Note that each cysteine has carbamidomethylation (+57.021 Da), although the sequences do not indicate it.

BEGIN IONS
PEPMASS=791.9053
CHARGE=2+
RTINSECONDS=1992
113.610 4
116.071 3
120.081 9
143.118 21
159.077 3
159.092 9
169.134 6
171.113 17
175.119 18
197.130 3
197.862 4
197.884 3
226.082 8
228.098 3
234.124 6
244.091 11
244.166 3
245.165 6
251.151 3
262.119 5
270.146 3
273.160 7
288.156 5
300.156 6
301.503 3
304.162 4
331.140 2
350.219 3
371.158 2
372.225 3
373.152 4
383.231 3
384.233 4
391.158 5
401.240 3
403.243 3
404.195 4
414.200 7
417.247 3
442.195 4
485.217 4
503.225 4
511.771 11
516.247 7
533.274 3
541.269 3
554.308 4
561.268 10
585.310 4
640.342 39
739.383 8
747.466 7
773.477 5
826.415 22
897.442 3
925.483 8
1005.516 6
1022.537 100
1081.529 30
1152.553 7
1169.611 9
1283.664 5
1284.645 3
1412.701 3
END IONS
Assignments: y1 at 175.119 | y2 at 304.162 | y3 at 417.247 | y4 at 554.308 | y6 at 739.383 | y7 at 826.415 | y8 at 925.483 | y9 at 1022.537 | y9++ at 511.771 | y10 at 1169.611 | y10++ at 585.310 | y11 at 1283.664 | y12 at 1412.701 | b2 at 171.113 | b3 at 300.156 | b4 at 414.200 | b5 at 561.268 | y9-NH3 at 1005.516 | a2 at 143.118 | a5 at 533.274 | PV-CO internal at 169.134 | PV internal at 197.130 | EN-H2O internal at 226.082 | NF-CO internal at 234.124 | EN internal at 244.091 | HL internal at 251.151 | NF internal at 262.119 | imm. F at 120.081
Top candidate: AVENFPVSGQHLER (prob. 0.99)
PTMs: none
Formula: C69H107N21O22
Precursor error: +3.8 ppm
Matched intensity: 61%
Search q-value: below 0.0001

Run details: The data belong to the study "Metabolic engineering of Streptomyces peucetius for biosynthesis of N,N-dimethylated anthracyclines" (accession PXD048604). Origin (species): Streptomyces peucetius subsp. caesius. The sample was digested using trypsin. Which instrument and fragmentation? Q Exactive HF and HCD.